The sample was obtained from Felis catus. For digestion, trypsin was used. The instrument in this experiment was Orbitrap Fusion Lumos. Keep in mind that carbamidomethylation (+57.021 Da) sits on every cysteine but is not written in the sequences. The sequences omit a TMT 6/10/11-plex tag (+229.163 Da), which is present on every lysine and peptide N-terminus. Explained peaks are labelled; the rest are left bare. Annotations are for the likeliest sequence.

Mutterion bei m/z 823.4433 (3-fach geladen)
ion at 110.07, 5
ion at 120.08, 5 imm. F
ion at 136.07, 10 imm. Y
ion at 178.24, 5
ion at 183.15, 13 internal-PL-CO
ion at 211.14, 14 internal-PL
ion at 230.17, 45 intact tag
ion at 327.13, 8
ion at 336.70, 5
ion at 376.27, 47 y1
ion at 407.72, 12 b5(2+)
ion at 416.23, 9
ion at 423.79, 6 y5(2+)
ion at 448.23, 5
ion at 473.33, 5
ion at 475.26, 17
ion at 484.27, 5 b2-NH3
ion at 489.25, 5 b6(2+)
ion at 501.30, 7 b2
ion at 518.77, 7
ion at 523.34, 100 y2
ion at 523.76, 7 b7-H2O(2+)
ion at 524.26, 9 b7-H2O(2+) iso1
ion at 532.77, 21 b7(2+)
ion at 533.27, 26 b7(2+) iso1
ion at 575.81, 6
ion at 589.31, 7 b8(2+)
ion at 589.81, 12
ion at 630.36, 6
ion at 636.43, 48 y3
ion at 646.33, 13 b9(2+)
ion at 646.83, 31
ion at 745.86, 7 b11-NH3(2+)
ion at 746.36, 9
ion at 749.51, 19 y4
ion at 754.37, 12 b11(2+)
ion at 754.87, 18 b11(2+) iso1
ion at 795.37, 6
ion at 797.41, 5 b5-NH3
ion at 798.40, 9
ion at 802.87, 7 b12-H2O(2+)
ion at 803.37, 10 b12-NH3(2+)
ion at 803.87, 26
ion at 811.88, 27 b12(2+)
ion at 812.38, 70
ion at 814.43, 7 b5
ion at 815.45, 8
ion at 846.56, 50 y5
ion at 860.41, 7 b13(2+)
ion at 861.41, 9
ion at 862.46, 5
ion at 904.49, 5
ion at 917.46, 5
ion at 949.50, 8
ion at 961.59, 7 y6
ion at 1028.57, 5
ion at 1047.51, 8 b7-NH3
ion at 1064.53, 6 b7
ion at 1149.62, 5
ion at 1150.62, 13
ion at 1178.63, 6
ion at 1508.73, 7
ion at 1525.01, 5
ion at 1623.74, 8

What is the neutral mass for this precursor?
A neutral mass of 2467.308 Da follows from (m/z − 1.00728) × 3.

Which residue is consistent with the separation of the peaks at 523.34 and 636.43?
The two peaks differ by 113.09; this matches leucine or isoleucine (L/I), residue mass 113.08.

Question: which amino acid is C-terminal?
Lysine, written K.

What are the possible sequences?
1) RDQANYSLNTDDPLIFK 99%

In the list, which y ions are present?
y1, y2, y3, y4, y5 and y6.

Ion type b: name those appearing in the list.
b2, b5, b6, b7, b8, b9, b11, b12 and b13.

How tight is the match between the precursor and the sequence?
That is an error of -1.3 ppm, since the calculated m/z is 823.4444.

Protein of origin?
Adenosine deaminase (ADA, A0ABI7YI20), residues 285 to 301.